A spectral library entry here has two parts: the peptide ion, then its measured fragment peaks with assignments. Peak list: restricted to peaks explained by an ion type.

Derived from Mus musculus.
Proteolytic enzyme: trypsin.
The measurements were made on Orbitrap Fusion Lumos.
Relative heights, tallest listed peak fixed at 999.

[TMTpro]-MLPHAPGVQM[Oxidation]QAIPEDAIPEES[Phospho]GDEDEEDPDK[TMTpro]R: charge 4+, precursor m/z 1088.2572
Mz 110.071 Int 63 <imm(H)>
Mz 175.119 Int 131 <y1>
Mz 199.107 Int 68 <int PE-CO>
Mz 227.102 Int 117 <int PE>
Mz 254.149 Int 60 <int PGV>
Mz 276.101 Int 64 <int QM[Oxidation]>
Mz 305.214 Int 108 <tag ion>
Mz 342.129 Int 336 <int PED>
Mz 382.208 Int 140 <int PGVQ>
Mz 413.166 Int 482 <int PEDA>
Mz 427.747 Int 144 <b5++>
Mz 436.254 Int 338 <b1>
Mz 521.344 Int 71 <a2>
Mz 526.251 Int 65 <int PEDAI>
Mz 549.338 Int 698 <b2>
Mz 554.318 Int 95 <b8++>
Mz 596.809 Int 59 <y7++>
Mz 607.421 Int 848 <y2>
Mz 691.865 Int 102 <b10++>
Mz 755.454 Int 152 <a4>
Mz 783.450 Int 791 <b4>
Mz 819.500 Int 999 <y4>
Mz 826.492 Int 168 <a5>
Mz 854.487 Int 475 <b5>
Mz 1008.561 Int 189 <b7>
Mz 1079.634 Int 96 <a8>
Mz 1107.630 Int 56 <b8>
Mz 1192.609 Int 68 <y7>
Mz 1235.687 Int 268 <b9>
Mz 1279.570 Int 56 <y20-H3PO4++>
Mz 1318.724 Int 135 <b10-CH4SO>
Mz 1446.785 Int 144 <b11-CH4SO>
Mz 1482.787 Int 87 <a11>
Mz 1510.781 Int 208 <b11>
Mz 1581.819 Int 271 <b12>
Mz 2032.889 Int 349 <y15-H3PO4>
How sure: firm, 99%

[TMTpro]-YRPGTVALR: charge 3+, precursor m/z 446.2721
Mz 112.087 Int 86 <imm(R-NH3)>
Mz 136.076 Int 118 <imm(Y)>
Mz 158.092 Int 122 <y1-NH3>
Mz 175.119 Int 609 <y1>
Mz 256.129 Int 44 <int PGT>
Mz 271.176 Int 82 <y2-NH3>
Mz 305.215 Int 88 <tag ion>
Mz 342.214 Int 46 <y3-NH3>
Mz 359.241 Int 92 <y3>
Mz 426.235 Int 55 <int PGTVA>
Mz 440.283 Int 59 <a1>
Mz 458.309 Int 105 <y4>
Mz 468.278 Int 136 <b1>
Mz 559.357 Int 94 <y5>
Mz 607.353 Int 134 <b2-NH3>
Mz 616.378 Int 195 <y6>
Mz 624.380 Int 85 <b2>
Mz 695.421 Int 50 <y7-H2O>
Mz 696.405 Int 63 <y7-NH3>
Mz 713.431 Int 999 <y7>
Mz 852.506 Int 209 <y8-NH3>
Mz 862.478 Int 56 <b5-NH3>
Mz 879.502 Int 58 <b5>
Mz 950.576 Int 135 <a6>
Mz 978.572 Int 162 <b6>
Mz 1021.612 Int 169 <a7>
Mz 1049.608 Int 215 <b7>
Mz 1336.804 Int 443 <p>
How sure: firm, 99%

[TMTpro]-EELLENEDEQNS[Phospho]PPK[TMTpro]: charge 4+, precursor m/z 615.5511
Mz 226.082 Int 98 <int EN-H2O>
Mz 227.066 Int 49 <int ED-H2O>
Mz 240.097 Int 62 <int EQ-H2O>
Mz 244.092 Int 76 <int EN>
Mz 245.076 Int 81 <int ED>
Mz 258.108 Int 40 <int EQ>
Mz 305.214 Int 207 <tag ion>
Mz 406.262 Int 36 <a1>
Mz 434.257 Int 208 <b1>
Mz 451.320 Int 613 <y1>
Mz 535.304 Int 135 <a2>
Mz 548.373 Int 991 <y2>
Mz 563.299 Int 999 <b2>
Mz 645.425 Int 565 <y3>
Mz 648.388 Int 206 <a3>
Mz 676.383 Int 925 <b3>
Mz 714.446 Int 203 <y4-H3PO4>
Mz 789.467 Int 214 <b4>
Mz 828.487 Int 90 <y5-H3PO4>
Mz 918.508 Int 81 <b5>
How sure: firm, 99%

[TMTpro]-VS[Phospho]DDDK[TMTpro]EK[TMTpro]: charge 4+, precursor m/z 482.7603
Mz 226.163 Int 41 <y1++>
Mz 305.214 Int 999 <tag ion>
Mz 376.288 Int 140 <a1>
Mz 404.283 Int 304 <b1>
Mz 451.320 Int 772 <y1>
Mz 473.304 Int 46 <b2-H3PO4>
Mz 562.352 Int 314 <y2-H2O>
Mz 580.362 Int 344 <y2>
Mz 588.331 Int 485 <b3-H3PO4>
Mz 703.358 Int 597 <b4-H3PO4>
Mz 818.385 Int 135 <b5-H3PO4>
Mz 1012.664 Int 192 <y3>
Mz 1127.691 Int 65 <y4>
Mz 1250.686 Int 176 <b6-H3PO4>
How sure: firm, 99%